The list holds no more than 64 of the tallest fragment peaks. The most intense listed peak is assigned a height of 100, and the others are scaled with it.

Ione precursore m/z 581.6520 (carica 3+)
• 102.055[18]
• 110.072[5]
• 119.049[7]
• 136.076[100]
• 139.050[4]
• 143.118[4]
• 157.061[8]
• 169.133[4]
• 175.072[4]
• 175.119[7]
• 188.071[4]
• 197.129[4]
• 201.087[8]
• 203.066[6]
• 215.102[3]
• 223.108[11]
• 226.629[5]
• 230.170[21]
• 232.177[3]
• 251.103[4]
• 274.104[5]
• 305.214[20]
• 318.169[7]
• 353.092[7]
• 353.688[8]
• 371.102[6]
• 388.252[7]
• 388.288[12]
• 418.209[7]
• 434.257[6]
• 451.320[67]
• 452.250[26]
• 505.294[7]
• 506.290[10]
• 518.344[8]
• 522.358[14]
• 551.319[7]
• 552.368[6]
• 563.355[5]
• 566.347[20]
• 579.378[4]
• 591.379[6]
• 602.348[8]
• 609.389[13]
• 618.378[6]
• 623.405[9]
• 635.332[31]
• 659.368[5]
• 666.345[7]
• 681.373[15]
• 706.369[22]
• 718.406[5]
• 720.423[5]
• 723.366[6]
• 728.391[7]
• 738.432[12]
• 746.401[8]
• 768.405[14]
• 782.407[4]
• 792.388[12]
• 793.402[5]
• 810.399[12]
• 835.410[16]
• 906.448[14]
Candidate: [TMTpro]-SNEAEAVDTAK[TMTpro]
ID confidence: confident, 99%
Other candidates: none
Modifications: a TMTpro tag on the N-terminus and a TMTpro tag on K11
Error: -0.1 ppm
Cleavages seen: 9 of 10
Organism: Arabidopsis thaliana
Observed mass: 1741.934 Da
Stretches of unproven order: S1-N2
Peaks accounted for: Imm-E (102.06); intact tag (305.21); y1 (451.32); b2 (506.29); y2 (522.36); y3 (623.41); b3 (635.33); b4 (706.37); y4-H2O (720.42); y4 (738.43); b5 (835.41); b6 (906.45)

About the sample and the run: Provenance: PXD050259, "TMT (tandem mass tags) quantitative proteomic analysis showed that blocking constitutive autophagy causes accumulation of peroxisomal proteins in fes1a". Derived from Arabidopsis thaliana. Sample details: material: seedlings; medium: MS solid medium. Digested with trypsin. Acquisition details: instrument Q Exactive HF, fragmentation HCD.